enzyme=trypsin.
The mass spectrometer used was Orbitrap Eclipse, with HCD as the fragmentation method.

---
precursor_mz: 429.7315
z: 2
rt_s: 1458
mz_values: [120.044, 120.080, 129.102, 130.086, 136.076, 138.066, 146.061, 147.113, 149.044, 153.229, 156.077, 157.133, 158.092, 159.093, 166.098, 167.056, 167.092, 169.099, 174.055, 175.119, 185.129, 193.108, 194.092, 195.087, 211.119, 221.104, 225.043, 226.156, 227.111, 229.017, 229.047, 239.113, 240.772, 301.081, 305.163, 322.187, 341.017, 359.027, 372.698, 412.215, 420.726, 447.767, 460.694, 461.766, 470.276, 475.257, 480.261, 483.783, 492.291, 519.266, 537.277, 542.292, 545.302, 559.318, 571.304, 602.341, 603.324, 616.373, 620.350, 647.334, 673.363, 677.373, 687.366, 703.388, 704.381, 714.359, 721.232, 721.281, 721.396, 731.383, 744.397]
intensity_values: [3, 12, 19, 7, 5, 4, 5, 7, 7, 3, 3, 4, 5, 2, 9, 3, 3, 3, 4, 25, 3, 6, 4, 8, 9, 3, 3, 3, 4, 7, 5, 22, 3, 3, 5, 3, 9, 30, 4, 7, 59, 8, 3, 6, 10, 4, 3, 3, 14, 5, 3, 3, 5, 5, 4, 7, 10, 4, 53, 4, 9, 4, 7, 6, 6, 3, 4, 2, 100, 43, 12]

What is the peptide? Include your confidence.
HTQGLFR
Conf.: 99%
Alternatives: -

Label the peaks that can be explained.
* 120.080 = immonium F
* 158.092 = y(1)-NH3
* 175.119 = y(1)
* 211.119 = a(2)
* 221.104 = b(2)-H2O
* 239.113 = b(2)
* 305.163 = y(2)-NH3
* 322.187 = y(2)
* 420.726 = parent-H2O²⁺
* 492.291 = y(4)
* 519.266 = b(5)-H2O
* 537.277 = b(5)
* 603.324 = y(5)-NH3
* 620.350 = y(5)
* 703.388 = y(6)-H2O
* 721.396 = y(6)

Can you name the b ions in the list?
b2 and b5.

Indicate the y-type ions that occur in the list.
y1, y2, y4, y5 and y6.